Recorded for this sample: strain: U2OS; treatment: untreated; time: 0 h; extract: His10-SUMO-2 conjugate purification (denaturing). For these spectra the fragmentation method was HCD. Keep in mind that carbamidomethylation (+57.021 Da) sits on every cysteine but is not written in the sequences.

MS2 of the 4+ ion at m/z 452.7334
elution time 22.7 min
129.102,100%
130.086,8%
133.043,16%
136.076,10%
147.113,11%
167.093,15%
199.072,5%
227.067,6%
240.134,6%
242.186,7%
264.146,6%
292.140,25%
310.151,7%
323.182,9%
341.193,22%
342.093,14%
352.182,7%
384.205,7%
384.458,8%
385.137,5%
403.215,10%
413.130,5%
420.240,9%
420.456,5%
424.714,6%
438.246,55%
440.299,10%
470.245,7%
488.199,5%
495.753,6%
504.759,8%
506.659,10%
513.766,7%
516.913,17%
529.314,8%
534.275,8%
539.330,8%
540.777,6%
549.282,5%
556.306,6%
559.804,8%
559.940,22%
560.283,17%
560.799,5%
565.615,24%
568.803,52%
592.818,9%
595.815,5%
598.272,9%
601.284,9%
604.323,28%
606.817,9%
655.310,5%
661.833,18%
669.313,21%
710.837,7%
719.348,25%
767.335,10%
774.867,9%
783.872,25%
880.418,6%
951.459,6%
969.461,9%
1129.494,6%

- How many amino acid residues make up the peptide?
  16 residues.

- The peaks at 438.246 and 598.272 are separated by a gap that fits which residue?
  The gap equals 160.026 and corresponds to cysteine (C) with carbamidomethylation, which has a residue mass of 160.031.

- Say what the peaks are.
  y3+ at 341.193; y4+ at 438.246; y5+ at 598.272; y6+ at 669.313; y10++ at 568.803; y11++ at 604.323; y11+++ at 403.215; y12++ at 661.833; y13++ at 719.348; y14++ at 783.872; y15+++ at 565.615; b2+ at 242.186; b5+ at 601.284; b9++ at 513.766; y3-H2O+ at 323.182; y10-H2O++ at 559.804; y10-NH3++ at 560.283; y11-NH3++ at 595.815; y13-NH3++ at 710.837; y14-H2O++ at 774.867; b5-H2O++ at 292.140; b9-H2O++ at 504.759; KEDD internal at 488.199; PRTIA internal at 539.330; imm C(cam) at 133.043

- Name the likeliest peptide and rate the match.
  1. IKEDDAPRTIACPHKG | 0.99

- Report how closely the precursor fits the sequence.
  The calculated m/z equals 452.7334; accordingly, the error equals -0.1 ppm.

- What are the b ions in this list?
  b2, b5 and b9.

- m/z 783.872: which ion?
  m/z 783.872 = y14++; the last 14 residues (EDDAPRTIACPHKG), charge 2+.

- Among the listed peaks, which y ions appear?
  y3, y4, y5, y6, y10, y11, y12, y13, y14 and y15.